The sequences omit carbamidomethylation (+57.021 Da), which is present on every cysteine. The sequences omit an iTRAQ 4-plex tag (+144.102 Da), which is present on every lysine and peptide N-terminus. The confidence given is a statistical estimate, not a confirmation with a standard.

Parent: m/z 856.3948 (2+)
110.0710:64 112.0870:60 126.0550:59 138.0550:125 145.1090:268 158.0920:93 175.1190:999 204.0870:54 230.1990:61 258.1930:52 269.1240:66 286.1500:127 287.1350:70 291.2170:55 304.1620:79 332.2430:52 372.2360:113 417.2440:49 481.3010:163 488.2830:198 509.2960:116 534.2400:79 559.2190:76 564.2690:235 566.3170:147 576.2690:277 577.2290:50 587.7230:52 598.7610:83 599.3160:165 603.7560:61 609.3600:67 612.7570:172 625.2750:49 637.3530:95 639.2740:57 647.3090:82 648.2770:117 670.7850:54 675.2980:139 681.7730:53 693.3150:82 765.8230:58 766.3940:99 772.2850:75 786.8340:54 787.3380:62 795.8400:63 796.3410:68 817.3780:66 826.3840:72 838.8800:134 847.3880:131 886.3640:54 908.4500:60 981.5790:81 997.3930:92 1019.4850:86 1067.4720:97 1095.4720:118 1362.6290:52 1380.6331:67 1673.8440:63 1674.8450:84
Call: IGGHGAEYGAEALER and a calcium ion in place of two protons (+37.947 Da), position not fixed by the fragments
Probability correct: 0.90
Peak annotations: y1 = 175.1190; y2 = 304.1620; y3 = 417.2440; y4 = 488.2830; y8 = 908.4500; y12(2+) = 670.7850; b1 = 258.1930; b3 = 372.2360; b4 = 509.2960; b5 = 566.3170; b6 = 637.3530; b10 = 1095.4720; b11(2+) = 612.7570; b12(2+) = 648.2770; y1-17 = 158.0920; y2-18 = 286.1500; y2-17 = 287.1350; y5-18 = 599.3160; b11-18(2+) = 603.7560; b12-18(2+) = 639.2740; a1 = 230.1990; a4 = 481.3010; a6 = 609.3600; a10 = 1067.4720; prec-18(2+) = 847.3880; immonium H = 110.0710; immonium R-17 = 112.0870; cleaved tag = 145.1090

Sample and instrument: organism=Mus musculus. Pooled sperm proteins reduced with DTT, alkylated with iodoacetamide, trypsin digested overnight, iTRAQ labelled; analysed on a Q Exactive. The sample: material: sperm; itraq mix: Cmtm4 knockout and wild type. enzyme=trypsin. Run on Q Exactive.